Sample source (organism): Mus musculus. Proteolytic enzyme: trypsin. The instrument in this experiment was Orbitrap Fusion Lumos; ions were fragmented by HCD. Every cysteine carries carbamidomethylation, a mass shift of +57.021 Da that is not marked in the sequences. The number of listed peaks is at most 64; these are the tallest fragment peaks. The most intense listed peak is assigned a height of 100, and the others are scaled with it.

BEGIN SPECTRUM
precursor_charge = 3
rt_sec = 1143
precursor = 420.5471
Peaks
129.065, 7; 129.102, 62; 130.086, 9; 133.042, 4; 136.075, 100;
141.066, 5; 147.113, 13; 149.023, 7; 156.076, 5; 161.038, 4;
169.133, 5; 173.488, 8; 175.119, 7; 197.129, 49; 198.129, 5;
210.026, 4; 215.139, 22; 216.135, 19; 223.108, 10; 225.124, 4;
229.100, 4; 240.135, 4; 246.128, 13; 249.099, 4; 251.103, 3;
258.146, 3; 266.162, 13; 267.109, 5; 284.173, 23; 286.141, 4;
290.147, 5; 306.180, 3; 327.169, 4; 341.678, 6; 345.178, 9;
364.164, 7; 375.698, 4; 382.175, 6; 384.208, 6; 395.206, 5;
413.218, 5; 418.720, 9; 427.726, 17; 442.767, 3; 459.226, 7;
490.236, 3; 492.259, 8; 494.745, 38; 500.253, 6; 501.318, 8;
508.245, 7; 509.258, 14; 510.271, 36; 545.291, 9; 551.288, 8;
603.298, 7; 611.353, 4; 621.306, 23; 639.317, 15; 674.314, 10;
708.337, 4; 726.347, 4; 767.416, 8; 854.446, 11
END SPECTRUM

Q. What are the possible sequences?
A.
  ELYSKEPEHK (0.99)

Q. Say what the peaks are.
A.
136.075 → Y immonium
129.102 → y_1-H2O
510.271 → y_4
621.306 → y_5-H2O
284.173 → y_2
215.139 → a_2
216.135 → int SK
427.726 → y_7(2+)
639.317 → y_5
509.258 → y_8(2+)
266.162 → y_2-H2O
147.113 → y_1
854.446 → y_7
223.108 → int YS-CO
418.720 → y_7-H2O(2+)
345.178 → int SKE
130.086 → y_1-NH3
492.259 → y_4-H2O
767.416 → y_6
508.245 → int YSKE
364.164 → int PEH
500.253 → y_8-H2O(2+)
384.208 → y_6(2+)
395.206 → y_3-H2O
267.109 → int EH
413.218 → y_3
240.135 → int KE-H2O
249.099 → int EH-H2O
225.124 → b_2-H2O
327.169 → int SKE-H2O
375.698 → y_6-NH3(2+)
251.103 → int YS
258.146 → int KE

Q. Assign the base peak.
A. That's Y immonium at m/z 136.075, in other words the immonium ion of tyrosine.